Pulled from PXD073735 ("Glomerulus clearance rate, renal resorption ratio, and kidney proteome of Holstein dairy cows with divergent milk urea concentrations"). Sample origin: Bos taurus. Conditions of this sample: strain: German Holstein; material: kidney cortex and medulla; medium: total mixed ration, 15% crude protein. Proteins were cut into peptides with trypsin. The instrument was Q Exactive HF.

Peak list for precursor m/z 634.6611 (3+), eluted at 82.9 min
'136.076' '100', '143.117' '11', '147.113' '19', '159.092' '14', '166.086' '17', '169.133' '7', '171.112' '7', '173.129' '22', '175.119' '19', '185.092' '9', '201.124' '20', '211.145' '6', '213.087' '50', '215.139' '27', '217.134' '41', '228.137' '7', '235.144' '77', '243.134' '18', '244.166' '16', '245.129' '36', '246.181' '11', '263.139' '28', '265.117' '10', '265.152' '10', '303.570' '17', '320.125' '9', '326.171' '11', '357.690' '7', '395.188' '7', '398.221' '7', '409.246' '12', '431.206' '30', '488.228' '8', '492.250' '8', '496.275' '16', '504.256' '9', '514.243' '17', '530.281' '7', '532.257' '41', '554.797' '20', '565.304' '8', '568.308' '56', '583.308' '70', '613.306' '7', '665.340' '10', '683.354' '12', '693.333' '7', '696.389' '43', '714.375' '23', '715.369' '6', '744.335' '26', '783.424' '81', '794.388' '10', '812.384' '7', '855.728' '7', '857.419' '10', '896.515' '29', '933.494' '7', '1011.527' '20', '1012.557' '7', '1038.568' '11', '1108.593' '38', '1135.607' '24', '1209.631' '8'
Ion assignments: {"Y immonium": 136.076, "y1": 147.113, "W immonium": 159.092, "int(IS-CO)": 173.129, "int(PD-CO)": 185.092, "int(IS)": 201.124, "int(PD)": 213.087, "a2": 235.144, "b2-H2O": 245.129, "y2": 246.181, "b2": 263.139, "int(PDI)": 326.171, "y3": 409.246, "int(PFW)": 431.206, "y4": 496.275, "int(PFWT)": 532.257, "y10(2+)": 554.797, "y5-H2O": 565.304, "y5": 583.308, "a5": 665.340, "b5": 693.333, "y6": 696.389, "int(PFWTPD)": 744.335, "y7": 783.424, "b6": 794.388, "y8": 896.515, "y9": 1011.527, "y10": 1108.593, "y11": 1209.631}
Interpretation: VYPFWTPDISLSSYVK
Assignment confidence: high
Elemental formula: C93H132N18O25
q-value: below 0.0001
Neutral mass: 1900.961 Da
Stretches of unproven order: V1-Y2, P3-W5